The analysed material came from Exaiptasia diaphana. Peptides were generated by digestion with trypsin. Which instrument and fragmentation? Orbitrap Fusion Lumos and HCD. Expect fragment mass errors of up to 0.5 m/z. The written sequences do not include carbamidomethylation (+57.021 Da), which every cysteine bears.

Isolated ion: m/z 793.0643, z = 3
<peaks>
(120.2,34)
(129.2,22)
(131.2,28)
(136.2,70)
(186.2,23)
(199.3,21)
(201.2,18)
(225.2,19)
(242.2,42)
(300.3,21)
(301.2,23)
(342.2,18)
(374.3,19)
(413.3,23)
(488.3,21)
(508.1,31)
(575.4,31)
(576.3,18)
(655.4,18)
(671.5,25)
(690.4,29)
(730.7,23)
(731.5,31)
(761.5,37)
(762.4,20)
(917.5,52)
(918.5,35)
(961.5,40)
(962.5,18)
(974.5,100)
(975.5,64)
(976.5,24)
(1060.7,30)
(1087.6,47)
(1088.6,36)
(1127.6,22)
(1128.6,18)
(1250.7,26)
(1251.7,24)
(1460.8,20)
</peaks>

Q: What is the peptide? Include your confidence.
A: LQNADIFDPLYLGGVADGFSHK, confident

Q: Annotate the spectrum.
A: y10 974.5, immonium Y 136.2, y10 M+1 975.5, y9 or b8 917.5, y11 1087.6, b2 242.2, y7 761.5, y11 M+1 1088.6, immonium F 120.2, y5 575.4, y6 690.4, y12 1250.7, y12 M+1 1251.7, y14^2 or b13^2 730.7, y3^2 186.2, b10 1127.6, y1-H2O 129.2, y14 or b13 1460.8, y7 M+1 762.4, b2-NH3 225.2, b6 655.4, b10 M+1 1128.6